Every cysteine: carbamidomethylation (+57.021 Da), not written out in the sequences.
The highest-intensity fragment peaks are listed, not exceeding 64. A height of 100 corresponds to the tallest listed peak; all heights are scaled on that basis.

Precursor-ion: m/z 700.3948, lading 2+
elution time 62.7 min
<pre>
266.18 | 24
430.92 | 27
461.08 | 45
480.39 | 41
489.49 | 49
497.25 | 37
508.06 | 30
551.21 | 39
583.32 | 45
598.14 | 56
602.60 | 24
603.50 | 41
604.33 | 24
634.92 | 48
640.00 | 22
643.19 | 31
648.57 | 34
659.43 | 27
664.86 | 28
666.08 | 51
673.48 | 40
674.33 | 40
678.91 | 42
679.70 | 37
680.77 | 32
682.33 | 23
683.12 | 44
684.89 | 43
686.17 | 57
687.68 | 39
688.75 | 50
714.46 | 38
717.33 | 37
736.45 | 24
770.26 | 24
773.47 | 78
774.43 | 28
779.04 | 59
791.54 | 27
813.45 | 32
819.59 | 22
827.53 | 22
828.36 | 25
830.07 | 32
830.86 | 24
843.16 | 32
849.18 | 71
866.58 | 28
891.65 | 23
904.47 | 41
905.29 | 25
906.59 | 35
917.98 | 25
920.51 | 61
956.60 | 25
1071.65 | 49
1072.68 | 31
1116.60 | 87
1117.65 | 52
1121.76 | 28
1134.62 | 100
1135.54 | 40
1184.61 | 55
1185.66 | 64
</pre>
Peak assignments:
266.18 y2
480.39 y4
714.46 y6
827.53 y7
956.60 y8
1071.65 y9
1184.61 y10
920.51 b8
1134.62 b10
1116.60 b10-H2O
1072.68 y9 isotope
1117.65 b10-H2O isotope
1135.54 b10 isotope
Rank 1: SQIDELYATIK[+6.0201]I (near certain, 99%)
PTMs: a heavy SILAC label on K11 | Molecular formula: C57[13C]6H104N14O21 | Monoisotopic mass: 1398.7702 Da | Error: +3.5 ppm | Intensity explained: 25% | Bond coverage: 7 of 11 | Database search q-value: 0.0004 | Protein match: Long-chain-fatty-acid--CoA ligase 1 (Acsl1, P41216) | Protein positions: 688-699 | Species: Mus musculus | Precursor neutral mass: 1398.775 Da | Order not shown by the fragments: S1-Q2, Y7-A8, T9-I10, K11-I12

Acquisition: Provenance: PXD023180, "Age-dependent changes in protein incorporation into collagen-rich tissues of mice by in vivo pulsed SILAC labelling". The sample derives from Mus musculus. Sample conditions: treatment: pulsed SILAC heavy lysine diet. Protein digestion was performed with trypsin. Fragmentation method: CID. Fragment tolerance: 0.5 m/z.